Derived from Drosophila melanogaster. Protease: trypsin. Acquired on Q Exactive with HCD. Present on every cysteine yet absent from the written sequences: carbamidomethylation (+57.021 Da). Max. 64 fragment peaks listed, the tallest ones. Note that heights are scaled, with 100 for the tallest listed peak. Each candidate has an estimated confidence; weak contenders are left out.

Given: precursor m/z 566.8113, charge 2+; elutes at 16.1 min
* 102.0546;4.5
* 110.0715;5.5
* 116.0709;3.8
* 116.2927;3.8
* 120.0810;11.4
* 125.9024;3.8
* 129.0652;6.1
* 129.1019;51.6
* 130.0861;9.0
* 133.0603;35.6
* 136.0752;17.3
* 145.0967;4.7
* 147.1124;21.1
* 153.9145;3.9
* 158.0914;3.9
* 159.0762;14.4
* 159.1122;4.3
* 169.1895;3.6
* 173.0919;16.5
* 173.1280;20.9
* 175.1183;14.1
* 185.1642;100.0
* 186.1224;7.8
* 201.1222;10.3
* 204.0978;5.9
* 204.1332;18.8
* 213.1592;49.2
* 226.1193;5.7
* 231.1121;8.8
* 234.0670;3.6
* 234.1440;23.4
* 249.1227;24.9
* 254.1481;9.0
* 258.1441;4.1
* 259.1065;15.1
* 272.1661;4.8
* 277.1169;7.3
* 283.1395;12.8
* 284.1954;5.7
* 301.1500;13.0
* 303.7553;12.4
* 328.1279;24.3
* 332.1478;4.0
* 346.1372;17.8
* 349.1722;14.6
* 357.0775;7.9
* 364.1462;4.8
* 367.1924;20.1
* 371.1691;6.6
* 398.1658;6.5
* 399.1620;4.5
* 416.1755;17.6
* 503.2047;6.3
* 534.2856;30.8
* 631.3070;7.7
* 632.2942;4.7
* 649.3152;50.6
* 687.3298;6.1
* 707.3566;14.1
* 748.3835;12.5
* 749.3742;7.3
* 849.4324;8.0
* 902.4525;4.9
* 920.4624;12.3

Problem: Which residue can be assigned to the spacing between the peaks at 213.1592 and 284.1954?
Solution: Between the peaks lies a gap of 71.0362, matching alanine (A), for which the residue mass is 71.0371.

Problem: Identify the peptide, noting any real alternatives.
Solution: LVATVDGKDSK (confidence 99%)

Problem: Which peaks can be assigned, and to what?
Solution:
y1: 147.1124
y2: 234.1440
y3: 349.1722
y5: 534.2856
y6: 649.3152
y7: 748.3835
y8: 849.4324
y9: 920.4624
b2: 213.1592
b3: 284.1954
y1-H2O: 129.1019
y1-NH3: 130.0861
y3-NH3: 332.1478
y6-H2O: 631.3070
y6-NH3: 632.2942
y9-H2O: 902.4525
a2: 185.1642
DGK internal: 301.1500
DGKD internal: 416.1755

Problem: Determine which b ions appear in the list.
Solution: b2 and b3.

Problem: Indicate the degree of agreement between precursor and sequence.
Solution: m/z calculated: 566.8141. Resulting error: -4.9 ppm.

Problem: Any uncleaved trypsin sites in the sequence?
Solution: missed=1; after K8.

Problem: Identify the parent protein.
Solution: Apolipophorins (apolpp, Q9V496), residues 3250 to 3260 (not unique: other genes encoding it, 1).